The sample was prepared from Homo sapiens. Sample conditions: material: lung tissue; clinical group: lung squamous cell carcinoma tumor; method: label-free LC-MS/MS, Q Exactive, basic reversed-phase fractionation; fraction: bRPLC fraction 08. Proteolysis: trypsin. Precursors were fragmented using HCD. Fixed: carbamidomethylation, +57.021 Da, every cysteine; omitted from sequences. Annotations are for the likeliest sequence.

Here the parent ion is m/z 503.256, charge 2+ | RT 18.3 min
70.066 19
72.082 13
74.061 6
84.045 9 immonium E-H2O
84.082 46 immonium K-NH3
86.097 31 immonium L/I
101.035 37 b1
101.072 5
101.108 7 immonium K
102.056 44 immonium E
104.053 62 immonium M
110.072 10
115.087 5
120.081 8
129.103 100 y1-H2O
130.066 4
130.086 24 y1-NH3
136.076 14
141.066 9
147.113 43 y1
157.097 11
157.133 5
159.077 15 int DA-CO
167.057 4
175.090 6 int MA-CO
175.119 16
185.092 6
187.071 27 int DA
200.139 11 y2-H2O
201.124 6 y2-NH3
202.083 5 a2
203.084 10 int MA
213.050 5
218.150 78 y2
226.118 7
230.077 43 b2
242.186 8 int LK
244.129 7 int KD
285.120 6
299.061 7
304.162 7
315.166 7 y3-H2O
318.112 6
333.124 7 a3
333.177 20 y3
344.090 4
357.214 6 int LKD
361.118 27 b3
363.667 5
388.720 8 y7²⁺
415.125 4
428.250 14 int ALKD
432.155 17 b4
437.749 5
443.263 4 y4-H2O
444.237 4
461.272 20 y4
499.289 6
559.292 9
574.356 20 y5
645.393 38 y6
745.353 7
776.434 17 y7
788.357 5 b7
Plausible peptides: {"[Carbamyl]-GEMALKDAK": 0.99}
Elemental formula: C41H72N12O15S | Intensity explained: 79% | Cleavages seen: 8 of 8 | Order not shown by the fragments: none